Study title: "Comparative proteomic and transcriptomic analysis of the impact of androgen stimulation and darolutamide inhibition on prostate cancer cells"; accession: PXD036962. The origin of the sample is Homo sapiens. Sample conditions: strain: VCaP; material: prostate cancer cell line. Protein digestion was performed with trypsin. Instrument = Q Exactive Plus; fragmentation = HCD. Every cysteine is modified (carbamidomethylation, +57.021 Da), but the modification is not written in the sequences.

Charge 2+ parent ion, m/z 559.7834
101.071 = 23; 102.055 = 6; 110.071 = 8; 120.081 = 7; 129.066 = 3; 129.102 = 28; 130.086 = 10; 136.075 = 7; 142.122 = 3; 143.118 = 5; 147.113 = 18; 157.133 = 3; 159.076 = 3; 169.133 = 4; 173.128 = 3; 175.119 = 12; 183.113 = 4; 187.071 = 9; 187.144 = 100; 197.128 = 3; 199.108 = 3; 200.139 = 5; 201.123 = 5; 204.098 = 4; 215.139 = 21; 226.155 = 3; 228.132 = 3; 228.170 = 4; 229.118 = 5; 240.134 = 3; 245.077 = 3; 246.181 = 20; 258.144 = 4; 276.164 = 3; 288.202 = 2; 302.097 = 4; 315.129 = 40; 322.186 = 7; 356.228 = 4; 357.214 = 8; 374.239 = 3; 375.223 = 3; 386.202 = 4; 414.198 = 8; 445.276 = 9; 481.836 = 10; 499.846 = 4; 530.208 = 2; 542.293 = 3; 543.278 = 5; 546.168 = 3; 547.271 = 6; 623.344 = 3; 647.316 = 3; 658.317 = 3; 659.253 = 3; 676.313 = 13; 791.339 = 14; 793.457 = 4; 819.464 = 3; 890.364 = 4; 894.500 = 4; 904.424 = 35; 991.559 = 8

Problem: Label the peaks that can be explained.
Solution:
147.113 → y1
246.181 → y2
375.223 → y3
547.271 → y5
676.313 → y6
791.339 → y7
904.424 → y8
215.139 → b2
129.102 → y1-H2O
130.086 → y1-NH3
228.170 → y2-H2O
357.214 → y3-H2O
197.128 → b2-H2O
187.144 → a2
159.076 → EG-CO internal
187.071 → EG internal
201.123 → LD-CO internal
229.118 → LD internal
245.077 → DE internal
302.097 → DEG internal
102.055 → Imm-E

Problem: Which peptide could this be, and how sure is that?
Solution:
1) TILDEGDEVK	0.99

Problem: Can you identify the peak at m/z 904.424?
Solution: The peak at m/z 904.424 is the ion y8, which here means the last 8 residues (LDEGDEVK), charge 1+.